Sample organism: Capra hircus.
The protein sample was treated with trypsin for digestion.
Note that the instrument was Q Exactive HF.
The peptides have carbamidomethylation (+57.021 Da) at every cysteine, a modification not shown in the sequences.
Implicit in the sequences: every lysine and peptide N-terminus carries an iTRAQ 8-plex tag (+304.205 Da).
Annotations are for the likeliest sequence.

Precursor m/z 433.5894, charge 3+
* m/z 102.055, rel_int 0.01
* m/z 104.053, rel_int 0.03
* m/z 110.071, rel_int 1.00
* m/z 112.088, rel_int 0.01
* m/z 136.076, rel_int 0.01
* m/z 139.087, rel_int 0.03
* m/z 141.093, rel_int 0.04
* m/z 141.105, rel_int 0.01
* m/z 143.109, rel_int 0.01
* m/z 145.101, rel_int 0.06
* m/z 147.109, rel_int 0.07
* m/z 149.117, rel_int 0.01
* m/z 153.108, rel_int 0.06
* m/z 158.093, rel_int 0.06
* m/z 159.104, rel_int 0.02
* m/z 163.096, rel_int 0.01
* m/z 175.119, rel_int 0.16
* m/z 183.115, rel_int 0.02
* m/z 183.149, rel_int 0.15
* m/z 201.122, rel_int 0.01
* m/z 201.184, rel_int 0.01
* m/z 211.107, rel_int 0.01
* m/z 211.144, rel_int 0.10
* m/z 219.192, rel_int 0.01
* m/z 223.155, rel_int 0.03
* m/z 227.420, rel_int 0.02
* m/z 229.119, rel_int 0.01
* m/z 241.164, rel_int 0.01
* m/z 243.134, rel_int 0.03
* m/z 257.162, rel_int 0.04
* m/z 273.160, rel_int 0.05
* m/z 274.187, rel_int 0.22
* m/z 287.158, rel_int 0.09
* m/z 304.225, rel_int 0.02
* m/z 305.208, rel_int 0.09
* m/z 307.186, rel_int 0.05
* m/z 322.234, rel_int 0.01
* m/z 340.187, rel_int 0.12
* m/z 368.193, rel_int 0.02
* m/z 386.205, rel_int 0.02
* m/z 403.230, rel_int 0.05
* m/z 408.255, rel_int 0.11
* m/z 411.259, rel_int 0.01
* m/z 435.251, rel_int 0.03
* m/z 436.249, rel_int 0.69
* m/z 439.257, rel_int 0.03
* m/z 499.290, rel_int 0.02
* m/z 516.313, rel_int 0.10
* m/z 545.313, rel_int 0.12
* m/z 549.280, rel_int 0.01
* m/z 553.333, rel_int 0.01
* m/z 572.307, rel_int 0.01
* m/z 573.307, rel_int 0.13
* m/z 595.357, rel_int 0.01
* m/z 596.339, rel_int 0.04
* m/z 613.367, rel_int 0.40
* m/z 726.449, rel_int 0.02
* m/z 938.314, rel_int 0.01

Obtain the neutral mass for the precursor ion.
Result 1297.746 Da; calc: (m/z − 1.00728) × 3.

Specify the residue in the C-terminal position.
R, arginine.

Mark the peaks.
102.055 (imm E) | 104.053 (imm M) | 110.071 (imm H) | 112.088 (imm R-NH3) | 158.093 (y1-NH3) | 175.119 (y1) | 183.149 (int(IP-CO)) | 201.122 (int(EV-CO)) | 211.107 (int(EV-H2O)) | 211.144 (int(IP)) | 229.119 (int(EV)) | 243.134 (int(LE)) | 257.162 (y2-NH3) | 274.187 (y2) | 287.158 (b2 2+) | 307.186 (y5 2+) | 340.187 (int(PLE)) | 386.205 (y3-NH3) | 403.230 (y3) | 408.255 (a1) | 436.249 (b1) | 439.257 (int(PLEV)) | 499.290 (y4-NH3) | 516.313 (y4) | 545.313 (a2) | 573.307 (b2) | 595.357 (y5-H2O) | 596.339 (y5-NH3) | 613.367 (y5) | 726.449 (y6)

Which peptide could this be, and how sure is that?
1. MHIPLEVR, 0.99

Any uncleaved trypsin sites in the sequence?
No site was missed.

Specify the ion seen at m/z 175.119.
The m/z 175.119 peak is y1, meaning the last residue (R), charge 1+.

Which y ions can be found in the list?
y1, y2, y3, y4, y5 and y6.

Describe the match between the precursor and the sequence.
Compared with the calculated m/z (433.5901), the error amounts to -1.5 ppm.